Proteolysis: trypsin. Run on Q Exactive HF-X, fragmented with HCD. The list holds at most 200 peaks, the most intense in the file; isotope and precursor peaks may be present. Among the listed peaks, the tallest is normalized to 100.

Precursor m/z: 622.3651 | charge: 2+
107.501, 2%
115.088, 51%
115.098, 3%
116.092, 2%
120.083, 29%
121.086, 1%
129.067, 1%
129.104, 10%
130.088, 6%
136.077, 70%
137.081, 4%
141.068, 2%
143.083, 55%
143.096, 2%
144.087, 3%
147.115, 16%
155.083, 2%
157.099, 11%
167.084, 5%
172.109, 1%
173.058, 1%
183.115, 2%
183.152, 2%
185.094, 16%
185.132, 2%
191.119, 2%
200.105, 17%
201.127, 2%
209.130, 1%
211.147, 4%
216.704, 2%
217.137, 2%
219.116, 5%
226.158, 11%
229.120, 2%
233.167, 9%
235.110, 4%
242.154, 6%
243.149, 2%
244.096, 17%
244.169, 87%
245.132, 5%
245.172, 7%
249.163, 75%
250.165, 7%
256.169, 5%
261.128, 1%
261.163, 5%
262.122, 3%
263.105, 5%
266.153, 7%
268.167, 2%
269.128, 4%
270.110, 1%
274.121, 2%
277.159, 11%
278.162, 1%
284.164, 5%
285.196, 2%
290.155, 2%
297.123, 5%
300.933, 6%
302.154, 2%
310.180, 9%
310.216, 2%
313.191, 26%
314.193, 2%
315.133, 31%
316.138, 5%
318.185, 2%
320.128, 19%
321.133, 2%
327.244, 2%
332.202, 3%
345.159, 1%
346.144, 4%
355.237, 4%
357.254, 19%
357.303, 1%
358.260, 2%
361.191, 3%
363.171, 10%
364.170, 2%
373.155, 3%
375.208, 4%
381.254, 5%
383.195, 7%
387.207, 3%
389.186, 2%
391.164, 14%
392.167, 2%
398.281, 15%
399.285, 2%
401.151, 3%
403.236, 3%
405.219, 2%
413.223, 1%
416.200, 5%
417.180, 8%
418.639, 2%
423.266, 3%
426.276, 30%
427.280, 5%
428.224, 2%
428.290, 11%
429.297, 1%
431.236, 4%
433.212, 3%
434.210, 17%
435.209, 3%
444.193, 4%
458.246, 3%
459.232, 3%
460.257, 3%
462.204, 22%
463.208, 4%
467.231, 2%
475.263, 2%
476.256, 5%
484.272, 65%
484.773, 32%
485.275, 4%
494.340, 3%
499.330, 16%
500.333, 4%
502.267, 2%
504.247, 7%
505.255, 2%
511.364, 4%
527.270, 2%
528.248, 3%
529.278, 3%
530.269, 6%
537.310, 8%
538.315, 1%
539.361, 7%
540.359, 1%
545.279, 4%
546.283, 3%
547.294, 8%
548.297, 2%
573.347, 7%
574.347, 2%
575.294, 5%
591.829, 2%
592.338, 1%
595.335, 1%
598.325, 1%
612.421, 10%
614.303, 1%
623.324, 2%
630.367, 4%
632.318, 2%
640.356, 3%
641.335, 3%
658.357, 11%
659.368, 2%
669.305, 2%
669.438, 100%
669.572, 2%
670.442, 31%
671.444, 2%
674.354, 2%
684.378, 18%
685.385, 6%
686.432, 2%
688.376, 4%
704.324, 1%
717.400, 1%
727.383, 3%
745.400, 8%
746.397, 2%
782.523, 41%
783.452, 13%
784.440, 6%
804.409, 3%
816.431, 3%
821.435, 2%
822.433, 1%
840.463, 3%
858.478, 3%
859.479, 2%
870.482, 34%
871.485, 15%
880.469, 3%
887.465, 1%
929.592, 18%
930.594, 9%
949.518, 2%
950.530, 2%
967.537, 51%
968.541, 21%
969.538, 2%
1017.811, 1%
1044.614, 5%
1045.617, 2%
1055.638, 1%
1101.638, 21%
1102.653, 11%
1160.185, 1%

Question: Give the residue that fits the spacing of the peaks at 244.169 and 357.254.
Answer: The distance between the peaks is 113.085, which fits the residue mass of leucine or isoleucine (L/I), 113.084.

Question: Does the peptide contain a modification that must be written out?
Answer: The answer is no.

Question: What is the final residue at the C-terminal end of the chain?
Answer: Lysine (K).

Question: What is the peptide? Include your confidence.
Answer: AAGDFIGLAALPK
P(correct): 99%
Alternative assignments: n/a

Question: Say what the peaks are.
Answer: 115.088 a2 | 116.092 a2 13C | 120.083 imm F | 121.086 imm F 13C | 129.067 int(AG) | 129.104 y1-H2O | 130.088 y1-NH3 | 143.083 b2 | 144.087 b2 13C | 147.115 y1 | 172.109 a3 | 173.058 int(GD) | 183.152 int(LP-CO) | 185.132 int(LA) | 200.105 b3 | 211.147 int(LP) | 226.158 y2-H2O | 233.167 int(FI-CO) | 235.110 int(DF-CO) | 242.154 int(GLA) | 244.096 int(AGD) | 244.169 y2 | 245.172 y2 13C | 256.169 int(LAA) | 261.163 int(FI) | 263.105 int(DF) | 297.123 b4-H2O | 313.191 int(GLAA) | 314.193 int(GLAA) 13C | 315.133 b4 | 316.138 b4 13C | 318.185 int(FIG) | 320.128 int(GDF) | 321.133 int(GDF) 13C | 355.237 int(IGLA) | 357.254 y3 | 358.260 y3 13C | 391.164 int(AGDF) | 392.167 int(AGDF) 13C | 428.290 y4 | 429.297 y4 13C | 433.212 int(GDFI) | 434.210 a5 | 444.193 b5-H2O | 462.204 b5 | 463.208 b5 13C | 499.330 y5 | 500.333 y5 13C | 547.294 a6 | 548.297 a6 13C | 575.294 b6 | 612.421 y6 | 614.303 b7-H2O | 632.318 b7 | 669.438 y7 | 670.442 y7 13C | 671.444 y7 13C2 | 717.400 a8 | 727.383 b8-H2O | 745.400 b8 | 746.397 b8 13C | 782.523 y8 | 816.431 b9 | 859.479 a10 | 887.465 b10 | 929.592 y9 | 930.594 y9 13C | 1044.614 y10 | 1045.617 y10 13C | 1101.638 y11

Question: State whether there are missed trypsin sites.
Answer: No missed sites.

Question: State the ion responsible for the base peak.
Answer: m/z 669.438 is labelled y7, which refers to the last 7 residues (GLAALPK), charge 1+.

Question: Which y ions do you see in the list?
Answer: y1, y2, y3, y4, y5, y6, y7, y8, y9, y10 and y11.

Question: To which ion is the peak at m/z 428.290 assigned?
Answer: That peak, m/z 428.290, is y4: the last 4 residues (ALPK), charge 1+.